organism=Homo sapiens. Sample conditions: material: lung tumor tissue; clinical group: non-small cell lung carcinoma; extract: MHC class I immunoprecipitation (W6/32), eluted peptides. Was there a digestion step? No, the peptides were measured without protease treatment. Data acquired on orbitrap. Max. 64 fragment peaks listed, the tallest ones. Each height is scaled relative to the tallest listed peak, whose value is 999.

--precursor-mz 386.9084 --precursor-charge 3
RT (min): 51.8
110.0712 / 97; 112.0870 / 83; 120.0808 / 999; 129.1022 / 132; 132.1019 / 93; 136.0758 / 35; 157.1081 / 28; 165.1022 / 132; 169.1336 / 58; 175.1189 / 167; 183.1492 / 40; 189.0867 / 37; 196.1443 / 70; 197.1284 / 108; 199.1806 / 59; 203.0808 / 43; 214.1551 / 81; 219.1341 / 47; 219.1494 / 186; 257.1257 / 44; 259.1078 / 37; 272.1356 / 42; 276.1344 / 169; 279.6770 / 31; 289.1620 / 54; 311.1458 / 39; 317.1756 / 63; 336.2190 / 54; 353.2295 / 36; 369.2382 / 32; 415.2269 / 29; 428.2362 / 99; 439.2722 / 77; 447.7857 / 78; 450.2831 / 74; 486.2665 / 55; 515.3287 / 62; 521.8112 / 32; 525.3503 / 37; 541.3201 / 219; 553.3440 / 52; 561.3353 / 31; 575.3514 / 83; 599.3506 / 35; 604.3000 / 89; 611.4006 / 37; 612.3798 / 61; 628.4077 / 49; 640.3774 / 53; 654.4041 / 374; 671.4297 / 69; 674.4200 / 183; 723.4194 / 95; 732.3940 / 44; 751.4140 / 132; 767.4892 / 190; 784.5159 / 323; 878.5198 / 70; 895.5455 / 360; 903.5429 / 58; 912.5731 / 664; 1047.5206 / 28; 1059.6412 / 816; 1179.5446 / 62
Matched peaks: y1 = 175.12 | y2 = 289.16 | y4++ = 279.68 | y5 = 671.43 | y5++ = 336.22 | y6 = 784.52 | y7 = 912.57 | y8 = 1059.64 | y1-H2O = 157.11 | y2-NH3 = 272.14 | y3-NH3 = 428.24 | y4-NH3 = 541.32 | y5-NH3 = 654.40 | y6-NH3 = 767.49 | y7-NH3 = 895.55 | y8-NH3++ = 521.81 | a2 = 219.15 | int. FQ = 276.13 | R-NH3 immonium = 112.09 | F immonium = 120.08
Ranked matches:
1. VFQILIRNR (confident, 99%)
Chemical formula: C53H91N17O12
Calculated monoisotopic mass: 1157.7033 Da
Precursor error: +0.1 ppm
Bonds covered: 7 of 8
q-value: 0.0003
Observed mass: 1157.703 Da